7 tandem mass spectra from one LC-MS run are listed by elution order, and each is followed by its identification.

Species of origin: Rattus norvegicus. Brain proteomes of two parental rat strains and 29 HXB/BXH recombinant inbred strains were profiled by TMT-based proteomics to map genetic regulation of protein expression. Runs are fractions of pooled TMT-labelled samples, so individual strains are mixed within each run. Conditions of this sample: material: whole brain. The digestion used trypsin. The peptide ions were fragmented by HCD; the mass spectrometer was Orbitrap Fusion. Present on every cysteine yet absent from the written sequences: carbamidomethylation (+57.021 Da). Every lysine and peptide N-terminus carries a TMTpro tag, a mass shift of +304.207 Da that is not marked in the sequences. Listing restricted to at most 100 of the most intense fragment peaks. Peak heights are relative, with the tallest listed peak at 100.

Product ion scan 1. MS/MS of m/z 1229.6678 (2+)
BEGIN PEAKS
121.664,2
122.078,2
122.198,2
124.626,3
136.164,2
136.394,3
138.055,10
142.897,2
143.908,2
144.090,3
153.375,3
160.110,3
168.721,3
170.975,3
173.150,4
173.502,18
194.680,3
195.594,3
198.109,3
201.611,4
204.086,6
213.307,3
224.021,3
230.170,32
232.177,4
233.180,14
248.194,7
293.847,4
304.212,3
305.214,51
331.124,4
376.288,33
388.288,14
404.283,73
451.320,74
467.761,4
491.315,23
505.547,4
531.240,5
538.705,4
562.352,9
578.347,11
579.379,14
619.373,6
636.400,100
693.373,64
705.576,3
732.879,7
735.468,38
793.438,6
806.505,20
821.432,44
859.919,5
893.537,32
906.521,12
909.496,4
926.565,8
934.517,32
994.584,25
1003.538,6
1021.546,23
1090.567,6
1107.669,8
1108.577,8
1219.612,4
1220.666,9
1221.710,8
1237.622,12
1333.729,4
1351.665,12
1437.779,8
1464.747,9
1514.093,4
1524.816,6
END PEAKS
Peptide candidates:
#1 VSSDQLSSENLTSAVGQK (99%)
PTMs: only the fixed ones | Molecular formula: C91[13C]14H178N24[15N]4O38 | Theoretical neutral mass: 2457.3208 Da | Residues whose order the peaks leave open: none
Peak labels: 636.400 (y3), 451.320 (y1), 404.283 (b1), 693.373 (b4), 305.214 (tag ion), 821.432 (b5), 735.468 (y4), 376.288 (a1), 934.517 (b6), 893.537 (y6), 994.584 (y7), 491.315 (b2), 1021.546 (b7), 806.505 (y5), 579.379 (y2), 1237.622 (b9), 906.521 (a6), 1351.665 (b10), 578.347 (b3), 1220.666 (precursor-H2O++), 1464.747 (b11), 562.352 (y2-NH3), 1437.779 (y11), 1108.577 (b8), 1107.669 (y8), 1221.710 (y9), 1003.538 (b7-H2O), 1524.816 (y12), 1090.567 (b8-H2O), 793.438 (a5), 619.373 (y3-NH3), 331.124 (internal-SDQ), 1219.612 (b9-H2O), 1333.729 (y10-NH3)

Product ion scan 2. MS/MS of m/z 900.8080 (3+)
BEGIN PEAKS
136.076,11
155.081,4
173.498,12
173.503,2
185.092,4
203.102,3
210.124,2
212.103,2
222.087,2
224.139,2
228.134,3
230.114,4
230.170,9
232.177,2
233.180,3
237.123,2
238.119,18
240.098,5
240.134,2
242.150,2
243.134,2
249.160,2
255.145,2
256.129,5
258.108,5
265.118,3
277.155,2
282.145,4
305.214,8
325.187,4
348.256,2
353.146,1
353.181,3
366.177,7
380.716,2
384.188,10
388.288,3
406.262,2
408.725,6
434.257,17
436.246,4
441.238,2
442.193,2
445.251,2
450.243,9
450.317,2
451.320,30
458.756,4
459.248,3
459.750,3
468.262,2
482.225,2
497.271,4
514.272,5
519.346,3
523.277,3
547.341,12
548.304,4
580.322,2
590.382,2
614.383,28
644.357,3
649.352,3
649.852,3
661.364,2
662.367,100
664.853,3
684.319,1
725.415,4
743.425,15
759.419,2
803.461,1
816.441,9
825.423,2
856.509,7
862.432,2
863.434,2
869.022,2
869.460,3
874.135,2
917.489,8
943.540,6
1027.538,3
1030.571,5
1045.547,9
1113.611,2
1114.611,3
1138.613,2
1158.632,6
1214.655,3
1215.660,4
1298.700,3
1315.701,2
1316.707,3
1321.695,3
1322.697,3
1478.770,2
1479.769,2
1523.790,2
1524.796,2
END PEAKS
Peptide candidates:
#1 EIDPGTQLYTM(+15.99)TSSLEYK (90%)
PTMs: oxidation on M11 | Molecular formula: C107[13C]14H192N22[15N]4O40S | Theoretical neutral mass: 2699.3861 Da | Residues whose order the peaks leave open: T10-T12
Peak labels: 662.367 (b3), 451.320 (y1), 614.383 (y2), 238.119 (internal-PGT-H2O), 434.257 (b1), 743.425 (y3), 547.341 (b2), 136.076 (imm(Y)), 384.188 (internal-PGTQ), 816.441 (b5), 1045.547 (b7), 305.214 (tag ion), 917.489 (b6), 856.509 (y4), 943.540 (y5), 1158.632 (b8), 1030.571 (y6), 256.129 (internal-PGT), 155.081 (internal-PG), 497.271 (internal-PGTQL), 230.114 (internal-TQ), 725.415 (y3-H2O), 1215.660 (y8-CH4SO isotope), 1322.697 (b9 isotope), 1114.611 (y7-H2O isotope), 519.346 (a2), 1316.707 (y9-CH4SO isotope), 1321.695 (b9), 1214.655 (y8-CH4SO), 1027.538 (b7-H2O), 265.118 (internal-YT), 644.357 (b3-H2O), 1113.611 (y7-H2O), 243.134 (internal-LE), 406.262 (a1), 759.419 (b4), 1315.701 (y9-CH4SO), 277.155 (internal-LY), 212.103 (internal-TQ-H2O), 237.123 (internal-YT-CO), 1479.769 (y10-CH4SO isotope), 1478.770 (y10-CH4SO), 249.160 (internal-LY-CO), 242.150 (internal-QL)

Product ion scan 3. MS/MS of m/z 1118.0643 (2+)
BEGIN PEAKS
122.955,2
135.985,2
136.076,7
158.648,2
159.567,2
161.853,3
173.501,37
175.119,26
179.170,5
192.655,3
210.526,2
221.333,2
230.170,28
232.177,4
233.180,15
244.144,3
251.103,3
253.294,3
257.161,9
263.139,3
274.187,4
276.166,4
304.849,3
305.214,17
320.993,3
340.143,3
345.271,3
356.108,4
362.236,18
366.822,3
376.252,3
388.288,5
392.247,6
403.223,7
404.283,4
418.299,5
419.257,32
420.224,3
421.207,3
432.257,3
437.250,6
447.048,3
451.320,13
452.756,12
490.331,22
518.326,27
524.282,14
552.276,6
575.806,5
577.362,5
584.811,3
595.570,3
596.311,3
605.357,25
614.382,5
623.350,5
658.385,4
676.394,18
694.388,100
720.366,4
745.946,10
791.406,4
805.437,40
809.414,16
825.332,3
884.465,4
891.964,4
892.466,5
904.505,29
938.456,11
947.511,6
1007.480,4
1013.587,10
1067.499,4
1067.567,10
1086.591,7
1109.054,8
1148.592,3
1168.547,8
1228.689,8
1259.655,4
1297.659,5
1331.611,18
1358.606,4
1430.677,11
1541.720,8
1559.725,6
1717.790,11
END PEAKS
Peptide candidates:
#1 GGVSAEVYTEEDAVSYVR (90%)
PTMs: only the fixed ones | Molecular formula: C91[13C]7H152N22[15N]2O35 | Theoretical neutral mass: 2234.1027 Da | Residues whose order the peaks leave open: none
Peak labels: 694.388 (y6), 805.437 (b6), 419.257 (b2), 904.505 (b7), 518.326 (b3), 175.119 (y1), 605.357 (b4), 490.331 (a3), 362.236 (b1), 1331.611 (y11), 676.394 (b5), 305.214 (tag ion), 809.414 (y7), 524.282 (y4), 1717.790 (y15), 1430.677 (y12), 938.456 (y8), 1067.567 (b8), 257.161 (y2-NH3), 1109.054 (precursor-H2O++), 1168.547 (y10), 1541.720 (b12), 136.076 (imm(Y)), 1559.725 (y13), 437.250 (y3), 1297.659 (b10), 623.350 (y5), 577.362 (a4), 274.187 (y2), 1067.499 (y9), 791.406 (y7-H2O), 658.385 (b5-H2O), 420.224 (y3-NH3), 251.103 (internal-SY), 421.207 (internal-AVSY), 263.139 (internal-VY)

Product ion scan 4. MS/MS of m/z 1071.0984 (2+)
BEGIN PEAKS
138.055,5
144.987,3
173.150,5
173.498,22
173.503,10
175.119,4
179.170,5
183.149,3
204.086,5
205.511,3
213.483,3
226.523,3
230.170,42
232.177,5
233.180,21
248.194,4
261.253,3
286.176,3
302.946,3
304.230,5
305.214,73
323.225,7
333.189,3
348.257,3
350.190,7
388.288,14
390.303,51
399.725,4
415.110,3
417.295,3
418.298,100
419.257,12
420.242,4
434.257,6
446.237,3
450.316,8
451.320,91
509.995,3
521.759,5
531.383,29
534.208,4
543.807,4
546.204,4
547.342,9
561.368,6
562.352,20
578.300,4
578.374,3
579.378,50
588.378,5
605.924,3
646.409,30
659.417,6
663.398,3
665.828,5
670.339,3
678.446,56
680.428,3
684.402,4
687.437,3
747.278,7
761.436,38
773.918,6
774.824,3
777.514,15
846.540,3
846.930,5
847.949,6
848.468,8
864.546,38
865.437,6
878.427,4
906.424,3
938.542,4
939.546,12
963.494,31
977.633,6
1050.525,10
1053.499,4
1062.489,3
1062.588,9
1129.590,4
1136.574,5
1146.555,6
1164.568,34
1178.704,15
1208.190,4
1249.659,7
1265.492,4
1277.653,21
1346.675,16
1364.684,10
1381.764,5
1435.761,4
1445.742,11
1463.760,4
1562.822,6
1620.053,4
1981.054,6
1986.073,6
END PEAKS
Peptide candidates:
#1 ILDDSDSNISVVQK (99%)
PTMs: only the fixed ones | Molecular formula: C80[13C]14H159N19[15N]4O32 | Theoretical neutral mass: 2140.1873 Da | Residues whose order the peaks leave open: none
Peak labels: 418.298 (b1), 451.320 (y1), 305.214 (tag ion), 678.446 (y3), 390.303 (a1), 579.378 (y2), 864.546 (y5), 761.436 (b4), 1164.568 (b8), 963.494 (b6), 646.409 (b3), 531.383 (b2), 1277.653 (b9), 562.352 (y2-NH3), 1346.675 (b10-H2O), 1178.704 (y8), 777.514 (y4), 1445.742 (b11-H2O), 1364.684 (b10), 1050.525 (b7), 1062.588 (precursor-NH3++), 848.468 (b5), 1249.659 (a9), 1146.555 (b8-H2O), 561.368 (y2-H2O), 1562.822 (b12), 977.633 (y6), 1136.574 (a8), 1435.761 (a11), 1463.760 (b11), 286.176 (internal-SVV), 846.540 (y5-H2O)

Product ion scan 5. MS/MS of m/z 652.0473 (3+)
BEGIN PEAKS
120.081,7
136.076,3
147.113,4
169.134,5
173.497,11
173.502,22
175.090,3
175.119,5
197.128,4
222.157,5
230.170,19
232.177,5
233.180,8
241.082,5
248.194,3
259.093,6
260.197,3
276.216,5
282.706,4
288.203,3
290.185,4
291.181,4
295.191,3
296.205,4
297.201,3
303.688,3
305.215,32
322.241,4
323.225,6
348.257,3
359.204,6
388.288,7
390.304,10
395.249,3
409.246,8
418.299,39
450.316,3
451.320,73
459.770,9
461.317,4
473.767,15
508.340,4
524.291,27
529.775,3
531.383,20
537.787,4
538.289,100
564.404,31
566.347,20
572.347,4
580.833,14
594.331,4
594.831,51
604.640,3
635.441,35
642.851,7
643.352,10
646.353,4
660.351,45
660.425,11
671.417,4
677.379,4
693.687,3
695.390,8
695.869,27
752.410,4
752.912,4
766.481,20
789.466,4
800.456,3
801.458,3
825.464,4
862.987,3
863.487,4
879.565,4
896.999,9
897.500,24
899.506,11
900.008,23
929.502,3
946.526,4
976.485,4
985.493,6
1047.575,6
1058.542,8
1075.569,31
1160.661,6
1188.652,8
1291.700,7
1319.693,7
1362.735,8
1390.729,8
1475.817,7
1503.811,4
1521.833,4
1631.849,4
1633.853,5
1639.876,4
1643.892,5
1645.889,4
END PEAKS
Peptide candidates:
#1 RQVEEEIMALK (99%)
PTMs: only the fixed ones | Molecular formula: C73[13C]14H150N18[15N]4O25S | Theoretical neutral mass: 1953.1214 Da | Residues whose order the peaks leave open: V3-E4
Peak labels: 538.289 (b6++), 451.320 (y1), 594.831 (b7++), 660.351 (b8++), 635.441 (y3), 305.215 (tag ion), 564.404 (y2), 1075.569 (b6), 695.869 (b9++), 766.481 (y4), 473.767 (b5++), 1188.652 (b7), 1390.729 (b9), 1362.735 (a9), 409.246 (b4++), 1058.542 (b6-NH3), 1291.700 (a8), 1319.693 (b8), 1475.817 (y10-H2O), 1047.575 (a6), 1160.661 (a7), 259.093 (internal-EE), 241.082 (internal-EE-H2O), 879.565 (y5), 572.347 (b2-NH3), 752.912 (b10++ isotope), 946.526 (b5), 752.410 (b10++), 671.417 (b3-NH3), 1503.811 (b10), 282.706 (y2++), 461.317 (b1), 529.775 (b6-NH3++), 295.191 (b2++), 929.502 (b5-NH3), 801.458 (b4-NH3 isotope), 800.456 (b4-NH3)

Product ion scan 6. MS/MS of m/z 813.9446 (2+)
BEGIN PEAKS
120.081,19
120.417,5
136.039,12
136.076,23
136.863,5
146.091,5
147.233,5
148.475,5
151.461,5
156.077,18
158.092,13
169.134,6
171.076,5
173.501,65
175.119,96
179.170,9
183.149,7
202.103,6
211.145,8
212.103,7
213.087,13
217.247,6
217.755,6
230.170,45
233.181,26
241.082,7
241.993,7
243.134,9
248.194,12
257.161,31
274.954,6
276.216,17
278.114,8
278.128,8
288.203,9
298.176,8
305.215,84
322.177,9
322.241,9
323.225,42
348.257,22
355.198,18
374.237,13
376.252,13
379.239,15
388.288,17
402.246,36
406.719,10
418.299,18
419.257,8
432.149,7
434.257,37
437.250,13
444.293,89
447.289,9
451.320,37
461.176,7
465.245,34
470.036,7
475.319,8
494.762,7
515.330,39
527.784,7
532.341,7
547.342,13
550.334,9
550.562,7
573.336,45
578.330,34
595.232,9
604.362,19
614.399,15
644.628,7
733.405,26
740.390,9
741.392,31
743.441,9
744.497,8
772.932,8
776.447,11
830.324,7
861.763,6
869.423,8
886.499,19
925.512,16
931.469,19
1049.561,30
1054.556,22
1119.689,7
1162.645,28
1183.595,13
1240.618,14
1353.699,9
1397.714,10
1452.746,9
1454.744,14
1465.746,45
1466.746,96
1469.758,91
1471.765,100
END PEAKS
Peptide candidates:
#1 CLYALEEGIVR (99%)
PTMs: only the fixed ones | Molecular formula: C66[13C]7H120N16[15N]2O21S | Theoretical neutral mass: 1625.8772 Da | Residues whose order the peaks leave open: A4-L5
Peak labels: 175.119 (y1), 444.293 (y4), 305.215 (tag ion), 573.336 (y5), 465.245 (b1), 578.330 (b2), 741.392 (b3), 257.161 (y2-NH3), 1049.561 (y9), 1162.645 (y10), 136.076 (imm(Y)), 1054.556 (b6), 886.499 (y8), 925.512 (b5), 1240.618 (b8), 437.250 (a1), 1183.595 (b7), 158.092 (y1-NH3), 1353.699 (b9), 550.334 (a2)

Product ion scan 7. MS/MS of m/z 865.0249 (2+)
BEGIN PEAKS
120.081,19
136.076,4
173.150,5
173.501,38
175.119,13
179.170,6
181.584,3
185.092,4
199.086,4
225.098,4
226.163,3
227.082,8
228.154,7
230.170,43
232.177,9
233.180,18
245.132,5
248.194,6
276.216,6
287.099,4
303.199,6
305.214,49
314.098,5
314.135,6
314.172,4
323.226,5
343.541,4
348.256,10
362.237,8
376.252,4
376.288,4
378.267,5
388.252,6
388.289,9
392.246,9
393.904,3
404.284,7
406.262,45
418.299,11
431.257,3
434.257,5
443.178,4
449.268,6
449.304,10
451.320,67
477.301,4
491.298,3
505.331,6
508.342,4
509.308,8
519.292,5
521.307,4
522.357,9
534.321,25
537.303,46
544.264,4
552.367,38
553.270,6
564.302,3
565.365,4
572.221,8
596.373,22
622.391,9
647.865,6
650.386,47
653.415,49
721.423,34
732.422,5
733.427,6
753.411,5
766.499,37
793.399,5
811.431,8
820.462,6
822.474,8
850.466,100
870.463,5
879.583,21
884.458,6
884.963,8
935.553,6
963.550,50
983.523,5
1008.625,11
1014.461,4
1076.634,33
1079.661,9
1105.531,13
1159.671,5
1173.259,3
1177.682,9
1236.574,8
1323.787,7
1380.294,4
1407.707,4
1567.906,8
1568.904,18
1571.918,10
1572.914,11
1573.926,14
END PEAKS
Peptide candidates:
#1 TMLAEILTTK (99%)
PTMs: only the fixed ones | Molecular formula: C65[13C]14H139N13[15N]4O22S | Theoretical neutral mass: 1728.0352 Da | Residues whose order the peaks leave open: none
Peak labels: 850.466 (b5), 451.320 (y1), 963.550 (b6), 653.415 (y3), 305.214 (tag ion), 650.386 (b3), 537.303 (b2), 406.262 (b1), 552.367 (y2), 766.499 (y4), 721.423 (b4), 1076.634 (b7), 879.583 (y5), 1008.625 (y6), 1079.661 (y7), 622.391 (a3), 1177.682 (b8), 509.308 (a2), 822.474 (a5), 1323.787 (y9), 935.553 (a6), 1159.671 (b8-H2O), 378.267 (a1), 519.292 (b2-H2O), 245.132 (internal-ML), 314.172 (internal-LAE)